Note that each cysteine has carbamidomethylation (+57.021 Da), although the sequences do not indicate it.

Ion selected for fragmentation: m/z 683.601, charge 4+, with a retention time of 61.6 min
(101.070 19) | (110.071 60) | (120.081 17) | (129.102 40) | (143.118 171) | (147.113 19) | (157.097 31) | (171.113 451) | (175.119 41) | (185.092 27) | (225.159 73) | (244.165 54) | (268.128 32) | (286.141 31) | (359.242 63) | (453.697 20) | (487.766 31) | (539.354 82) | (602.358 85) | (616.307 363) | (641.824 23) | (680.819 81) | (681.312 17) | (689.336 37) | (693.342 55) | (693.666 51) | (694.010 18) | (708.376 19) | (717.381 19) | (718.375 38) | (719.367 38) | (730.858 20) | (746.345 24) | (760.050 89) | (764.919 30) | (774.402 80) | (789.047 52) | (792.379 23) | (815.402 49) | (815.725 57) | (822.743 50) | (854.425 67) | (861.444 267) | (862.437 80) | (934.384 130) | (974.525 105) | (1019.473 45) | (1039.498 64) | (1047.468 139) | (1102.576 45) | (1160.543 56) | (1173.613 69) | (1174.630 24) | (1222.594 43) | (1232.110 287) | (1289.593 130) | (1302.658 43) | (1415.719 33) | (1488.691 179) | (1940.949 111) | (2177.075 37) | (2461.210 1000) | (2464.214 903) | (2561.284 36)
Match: VAVPSTVHCDHLIEAQISGDKDLAR
Posterior probability: 99%
Elemental formula: C116H191N35O39S
Calculated mass: 2730.3759 Da
Share of listed intensity explained: 41%
Backbone bonds with an ion: 19 of 24
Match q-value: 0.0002
Protein match: Aconitate hydratase, mitochondrial (mAcon2, Q8T4D6)
Neutral mass: 2730.375 Da
Peak identities: 175.119 is y1; 359.242 is y3; 602.358 is y5; 717.381 is y6; 774.402 is y7; 861.444 is y8; 974.525 is y9; 487.766 is y9(2+); 1102.576 is y10; 1173.613 is y11; 1302.658 is y12; 708.376 is y13(2+); 764.919 is y14(2+); 1940.949 is y17; 1039.498 is y18(2+); 693.342 is y18(3+); 2177.075 is y19; 760.050 is y20(3+); 789.047 is y21(3+); 616.307 is y22(4+); 2561.284 is y23; 854.425 is y23(3+); 171.113 is b2; 815.402 is b15(2+); 1222.594 is y22-H2O(2+); 143.118 is a2; 268.128 is int PST-H2O; 286.141 is int PST; 101.070 is Q immonium; 110.071 is H immonium

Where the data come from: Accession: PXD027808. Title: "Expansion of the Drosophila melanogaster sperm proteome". The sample was taken from Drosophila melanogaster. Digestion of the proteins employed trypsin. Acquired on Q Exactive.